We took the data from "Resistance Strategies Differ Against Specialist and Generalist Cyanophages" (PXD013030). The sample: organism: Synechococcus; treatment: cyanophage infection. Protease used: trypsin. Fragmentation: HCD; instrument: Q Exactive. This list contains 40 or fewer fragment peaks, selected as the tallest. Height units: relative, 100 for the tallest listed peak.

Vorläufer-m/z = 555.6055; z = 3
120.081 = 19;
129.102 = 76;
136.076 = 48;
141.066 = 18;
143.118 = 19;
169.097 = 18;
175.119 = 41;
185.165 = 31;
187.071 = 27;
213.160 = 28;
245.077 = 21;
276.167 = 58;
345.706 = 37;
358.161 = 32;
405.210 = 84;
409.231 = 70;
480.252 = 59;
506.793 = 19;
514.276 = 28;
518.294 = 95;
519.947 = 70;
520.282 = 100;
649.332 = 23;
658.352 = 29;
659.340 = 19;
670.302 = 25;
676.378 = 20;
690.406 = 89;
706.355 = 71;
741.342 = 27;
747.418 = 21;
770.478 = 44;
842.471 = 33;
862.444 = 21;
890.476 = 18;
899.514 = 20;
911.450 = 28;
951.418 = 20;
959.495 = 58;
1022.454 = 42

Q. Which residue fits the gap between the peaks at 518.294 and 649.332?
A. Observed 131.038, residue mass 131.040, matched to methionine (M).

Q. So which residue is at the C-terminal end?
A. Arginine, symbol R.

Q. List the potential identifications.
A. (+42.01)-ANETM(+15.99)GIALGMIETR
Certainty: very strong, 99%

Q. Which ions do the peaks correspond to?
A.
mz,ion
175.119,y_1
276.167,y_2
405.210,y_3
518.294,y_4
649.332,y_5
706.355,y_6
890.476,y_8